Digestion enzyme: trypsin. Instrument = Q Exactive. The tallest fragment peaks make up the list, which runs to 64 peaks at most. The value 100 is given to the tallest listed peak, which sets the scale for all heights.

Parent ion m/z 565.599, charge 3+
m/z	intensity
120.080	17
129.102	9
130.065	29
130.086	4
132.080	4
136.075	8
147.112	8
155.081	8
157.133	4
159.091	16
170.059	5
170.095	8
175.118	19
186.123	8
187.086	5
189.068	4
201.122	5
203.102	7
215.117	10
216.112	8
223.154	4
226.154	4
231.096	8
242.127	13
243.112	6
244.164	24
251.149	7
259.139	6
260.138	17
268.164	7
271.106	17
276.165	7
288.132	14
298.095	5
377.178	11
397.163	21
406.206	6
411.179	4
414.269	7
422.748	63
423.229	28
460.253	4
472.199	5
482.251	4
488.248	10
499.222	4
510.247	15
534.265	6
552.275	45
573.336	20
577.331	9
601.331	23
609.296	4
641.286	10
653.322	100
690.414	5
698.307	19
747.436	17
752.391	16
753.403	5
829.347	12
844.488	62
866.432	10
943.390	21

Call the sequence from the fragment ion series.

The 3+ precursor at m/z 565.599 corresponds to a neutral mass of 1693.775 Da.

y series (read from the C-terminus; start 19.018, water plus a proton):
y1 175.118: +156.100 = R
y2 276.165: +101.047 = T
y3 423.229: +147.064 = F
y4 552.275: +129.046 = E
y5 653.322: +101.047 = T
y6 752.391: +99.069 = V
y7 866.432: +114.041 = N
Subtracting the last y ion from MH+: 828.35 = a stretch of undetermined residues

b ladder, starting at 1.007 for a proton, read from the N-terminus:
b 397.163: +396.156 = a stretch of undetermined residues
b 510.247: +113.084 = L/I
b 641.286: +131.039 = M
b 698.307: +57.021 = G
b 829.347: +131.040 = M
b 943.390: +114.043 = N

What the steps support is [396.156 Da]LMGMNVTEFTR; they leave the rest open. L = Leu or Ile.

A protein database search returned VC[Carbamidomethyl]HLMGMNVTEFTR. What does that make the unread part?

396.156: VC[Carbamidomethyl]H, 396.158 by calculation
Peptide mass: 1693.774 Da (calculated).

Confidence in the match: near certain, 99%
Annotation: 653.322 is y5+, 552.275 is y4+, 423.229 is y3+, 397.163 is b3+, 943.390 is b8+, 175.118 is y1+, 698.307 is b6+, 120.080 is F immonium, 752.391 is y6+, 510.247 is b4+, 829.347 is b7+, 866.432 is y7+, 641.286 is b5+, 231.096 is int(TE), 251.149 is int(HL), 276.165 is y2+, 203.102 is int(TE-CO), 259.139 is y2-NH3+, 534.265 is y4-H2O+, 406.206 is y3-NH3+, 472.199 is b8++, 298.095 is int(C[Carbamidomethyl]H), 201.122 is int(VT), 411.179 is int(C[Carbamidomethyl]HL), 189.068 is int(MG), 482.251 is a4+, 223.154 is int(HL-CO)
Likely also present: WTPGLYGLPK (2+, m/z 566.31): 147.112 is y1+, 244.164 is y2+, 288.132 is b2+, 414.269 is y4+, 577.331 is y5+, 690.414 is y6+, 747.436 is y7+, 844.488 is y8+